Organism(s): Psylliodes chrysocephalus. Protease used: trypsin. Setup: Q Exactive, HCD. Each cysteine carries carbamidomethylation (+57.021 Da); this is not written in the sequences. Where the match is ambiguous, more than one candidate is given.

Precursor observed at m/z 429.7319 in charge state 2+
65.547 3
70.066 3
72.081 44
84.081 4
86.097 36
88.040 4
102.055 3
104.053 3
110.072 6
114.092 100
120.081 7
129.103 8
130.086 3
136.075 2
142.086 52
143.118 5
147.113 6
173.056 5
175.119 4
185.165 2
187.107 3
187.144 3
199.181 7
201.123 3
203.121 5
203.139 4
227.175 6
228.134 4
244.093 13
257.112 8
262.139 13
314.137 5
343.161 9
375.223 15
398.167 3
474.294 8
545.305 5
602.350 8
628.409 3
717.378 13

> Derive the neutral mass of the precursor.
(m/z − 1.00728) × 2 = 857.449 Da.

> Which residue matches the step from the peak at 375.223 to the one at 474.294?
The two peaks differ by 99.071; this matches valine (V), residue mass 99.068.

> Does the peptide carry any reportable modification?
Yes: acetylation on the N-terminus.

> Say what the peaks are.
y1 +K 147.113
y2 +D 262.139
y3 +L 375.223
y4 +V 474.294
y6 +GA 602.350
y7 +D 717.378
b1 +[Acetyl]-V 142.086
b2 +D 257.112
b3 +G 314.137
y1-H2O 129.103
y1-NH3 130.086
a1 114.092
internal DG 173.056
internal GAV 228.134
internal DGA 244.093
internal DGAV 343.161
V immonium 72.081
K-NH3 immonium 84.081
L/I immonium 86.097
D immonium 88.040

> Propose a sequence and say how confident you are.
[Acetyl]-VDGAVLDK [99%]

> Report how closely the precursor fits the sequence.
The theoretical m/z is 429.7320, which gives an error of -0.2 ppm.

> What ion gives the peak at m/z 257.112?
m/z 257.112 is identified as b2, representing the first 2 residues (VD), charge 1+.

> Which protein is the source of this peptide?
arginine kinase (PSYICH_LOCUS4145, A0A9P0CNS8), residues 2 to 9.

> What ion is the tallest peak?
Peak at m/z 114.092, assigned a1: the first residue (V), charge 1+, minus CO.